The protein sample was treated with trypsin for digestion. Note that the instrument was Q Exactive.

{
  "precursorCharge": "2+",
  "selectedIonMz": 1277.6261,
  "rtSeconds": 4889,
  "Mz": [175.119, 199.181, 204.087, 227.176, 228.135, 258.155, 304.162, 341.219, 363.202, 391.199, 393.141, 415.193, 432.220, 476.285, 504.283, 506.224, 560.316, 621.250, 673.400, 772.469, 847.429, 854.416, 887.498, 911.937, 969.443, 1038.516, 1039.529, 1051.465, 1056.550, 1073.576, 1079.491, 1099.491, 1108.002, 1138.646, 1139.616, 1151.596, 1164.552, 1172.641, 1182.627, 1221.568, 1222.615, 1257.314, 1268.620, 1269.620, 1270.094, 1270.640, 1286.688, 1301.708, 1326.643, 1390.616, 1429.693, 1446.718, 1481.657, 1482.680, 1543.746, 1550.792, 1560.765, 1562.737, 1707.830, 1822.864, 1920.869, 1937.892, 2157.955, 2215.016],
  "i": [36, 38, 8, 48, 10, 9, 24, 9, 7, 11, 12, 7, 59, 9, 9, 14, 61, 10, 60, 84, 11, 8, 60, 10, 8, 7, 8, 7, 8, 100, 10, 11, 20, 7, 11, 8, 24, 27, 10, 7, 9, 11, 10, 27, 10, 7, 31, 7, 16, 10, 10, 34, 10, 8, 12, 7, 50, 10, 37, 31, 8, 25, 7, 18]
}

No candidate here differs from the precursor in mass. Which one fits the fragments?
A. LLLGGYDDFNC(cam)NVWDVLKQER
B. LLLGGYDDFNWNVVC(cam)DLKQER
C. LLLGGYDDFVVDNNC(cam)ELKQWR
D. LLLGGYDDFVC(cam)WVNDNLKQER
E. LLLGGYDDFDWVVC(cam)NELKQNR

A. b and y ions matched: 26 for A, 20 for B, 15 for C, 19 for D and 15 for E.

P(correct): 99%
Fragment assignments:
y1 175.119
a2 199.181
b2 227.176
LGG internal 228.135
y2 304.162
LLGG internal 341.219
LGGY internal 391.199
GGYD internal 393.141
y3-17 415.193
y3 432.220
y4 560.316
y5 673.400
y6 772.469
b8 847.429
y13^2 854.416
y7 887.498
y14^2 911.937
y15^2 969.443
y8-17 1056.550
y8 1073.576
y17^2 1079.491
y18-17^2 1099.491
y18^2 1108.002
y19^2 1164.552
y9 1172.641
parent-18^2 1268.620
y10 1286.688
y11-17 1429.693
y11 1446.718
b13 1481.657
y12-17 1543.746
y12 1560.765
y13 1707.830
y14 1822.864
y15-17 1920.869
y15 1937.892
y17 2157.955
y18 2215.016